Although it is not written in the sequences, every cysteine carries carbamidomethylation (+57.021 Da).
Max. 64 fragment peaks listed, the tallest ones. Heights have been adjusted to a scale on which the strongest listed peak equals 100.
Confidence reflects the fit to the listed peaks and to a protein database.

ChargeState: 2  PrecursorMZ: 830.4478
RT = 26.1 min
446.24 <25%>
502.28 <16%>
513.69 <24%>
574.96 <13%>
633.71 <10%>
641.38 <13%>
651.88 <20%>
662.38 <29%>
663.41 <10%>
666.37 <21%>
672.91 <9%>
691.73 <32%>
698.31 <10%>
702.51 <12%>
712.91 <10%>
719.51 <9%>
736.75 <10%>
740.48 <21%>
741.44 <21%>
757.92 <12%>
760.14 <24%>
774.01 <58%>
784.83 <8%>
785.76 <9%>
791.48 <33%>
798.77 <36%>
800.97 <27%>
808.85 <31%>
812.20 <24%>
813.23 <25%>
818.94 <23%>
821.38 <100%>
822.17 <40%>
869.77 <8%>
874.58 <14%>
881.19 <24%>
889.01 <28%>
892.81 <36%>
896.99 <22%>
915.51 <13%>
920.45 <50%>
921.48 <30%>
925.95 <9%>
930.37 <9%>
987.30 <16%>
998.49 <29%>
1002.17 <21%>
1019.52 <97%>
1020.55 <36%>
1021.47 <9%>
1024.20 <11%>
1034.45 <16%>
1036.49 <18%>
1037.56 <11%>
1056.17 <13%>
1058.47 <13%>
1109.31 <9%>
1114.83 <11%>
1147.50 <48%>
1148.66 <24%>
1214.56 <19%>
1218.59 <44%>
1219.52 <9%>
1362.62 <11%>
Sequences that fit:
* LSGALAKVEESEGTLR (prob. 99%)
PTMs: none | Elemental formula: C70H122N20O26 | Mass error: -1.7 ppm | Intensity explained: 48% | From protein: Ciliary rootlet coiled-coil, rootletin (Crocc, A0A8I5ZN13) | Species: Rattus norvegicus | Residues the ladder does not order: S2-A4, S11-E12, G13-R16
Assignments: 446.24 (y4), 662.38 (y6), 791.48 (y7), 920.45 (y8), 1019.52 (y9), 1147.50 (y10), 1218.59 (y11), 666.37 (y12^2), 774.01 (y15^2), 641.38 (b7), 740.48 (b8), 869.77 (b9), 998.49 (b10), 1214.56 (b12), 821.38 (parent-H2O^2), 663.41 (y6 isotope), 921.48 (y8 isotope), 1020.55 (y9 isotope), 1148.66 (y10 isotope), 1219.52 (y11 isotope)

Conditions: This one is from Rattus norvegicus. Conditions of this sample: strain: Brown Norway; material: retina; health: ocular hypertension; treatment: hypertonic saline episcleral vein injection; time: 3 weeks after ocular hypertension. For digestion, trypsin was used. MS/MS acquired on LTQ Orbitrap Velos. MS2 resolution: low (0.5 m/z tolerance).